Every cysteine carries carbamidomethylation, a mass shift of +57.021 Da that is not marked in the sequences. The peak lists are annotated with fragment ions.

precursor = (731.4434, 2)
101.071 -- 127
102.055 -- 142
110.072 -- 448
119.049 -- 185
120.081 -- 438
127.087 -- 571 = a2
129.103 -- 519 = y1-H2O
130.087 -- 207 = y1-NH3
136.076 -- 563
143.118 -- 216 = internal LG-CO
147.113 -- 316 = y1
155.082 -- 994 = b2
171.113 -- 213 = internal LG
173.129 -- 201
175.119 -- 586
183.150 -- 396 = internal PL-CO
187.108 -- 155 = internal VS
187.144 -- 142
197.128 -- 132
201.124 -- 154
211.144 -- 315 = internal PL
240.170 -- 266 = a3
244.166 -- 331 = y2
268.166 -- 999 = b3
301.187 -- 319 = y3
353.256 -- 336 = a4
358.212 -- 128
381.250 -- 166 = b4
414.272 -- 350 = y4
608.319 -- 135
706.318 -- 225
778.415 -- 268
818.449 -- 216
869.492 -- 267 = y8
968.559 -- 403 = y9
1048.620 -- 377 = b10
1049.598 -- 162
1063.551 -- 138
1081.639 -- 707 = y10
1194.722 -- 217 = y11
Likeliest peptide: GPLILVSRPDLGPK, very high, 99%
PTMs: none
Chemical formula: C67H116N18O18
Calculated mass: 1460.8715 Da
Mass error: +0.5 ppm
Intensity explained: 66%
Bonds covered: 9 of 13
Protein match: Tripartite tricarboxylate transporter family receptor (L490_2592, A0ABR4REV9)
Protein positions: 134-147
Taxon: Bordetella bronchiseptica
Residues whose order the peaks leave open: G1-P2, S7-D10

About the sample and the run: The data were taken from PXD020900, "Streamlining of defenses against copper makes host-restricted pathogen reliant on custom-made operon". The sample material stems from Bordetella bronchiseptica. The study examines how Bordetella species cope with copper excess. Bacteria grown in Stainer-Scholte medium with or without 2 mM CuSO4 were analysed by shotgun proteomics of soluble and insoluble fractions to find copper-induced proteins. The sample: material: cells; medium: Stainer-Scholte medium. Digestion protease: trypsin. The mass spectrometer was Q Exactive.